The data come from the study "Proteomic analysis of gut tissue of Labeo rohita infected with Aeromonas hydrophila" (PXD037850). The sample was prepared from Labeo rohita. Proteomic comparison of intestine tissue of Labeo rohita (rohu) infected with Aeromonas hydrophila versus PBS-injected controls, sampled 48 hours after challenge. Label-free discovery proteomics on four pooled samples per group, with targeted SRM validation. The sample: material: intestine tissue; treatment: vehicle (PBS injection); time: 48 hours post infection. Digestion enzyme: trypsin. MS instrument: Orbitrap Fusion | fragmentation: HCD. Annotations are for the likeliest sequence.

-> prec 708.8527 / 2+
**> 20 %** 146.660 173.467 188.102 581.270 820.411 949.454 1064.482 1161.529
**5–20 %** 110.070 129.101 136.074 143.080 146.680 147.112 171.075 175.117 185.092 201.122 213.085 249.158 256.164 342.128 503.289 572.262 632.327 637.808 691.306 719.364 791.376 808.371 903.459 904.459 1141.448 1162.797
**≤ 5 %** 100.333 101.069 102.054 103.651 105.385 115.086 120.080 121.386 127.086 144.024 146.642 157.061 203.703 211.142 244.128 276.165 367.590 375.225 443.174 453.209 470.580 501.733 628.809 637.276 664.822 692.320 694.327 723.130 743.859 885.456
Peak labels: 1161.529: y10, 581.270: y10(2+), 1064.482: y9, 820.411: y7, 949.454: y8, 213.085: internal-PD, 719.364: y6, 342.128: internal-PDE, 637.808: y11(2+), 175.117: y1, 572.262: y10-18(2+), 185.092: internal-PD-28, 143.080: b2, 632.327: y5, 503.289: y4, 201.122: internal-VT, 256.164: b3, 211.142: internal-IP, 664.822: y12-17(2+), 443.174: internal-PDET, 628.809: y11-18(2+), 276.165: y2, 115.086: a2, 102.054: imm E, 101.069: imm Q
Assignment: AAIPDETSEQVTR, confident, 99%
PTMs: none
Calculated mass: 1415.6892 Da
Precursor mass error: +1.1 ppm
Matched intensity: 61%
Precursor neutral mass: 1415.691 Da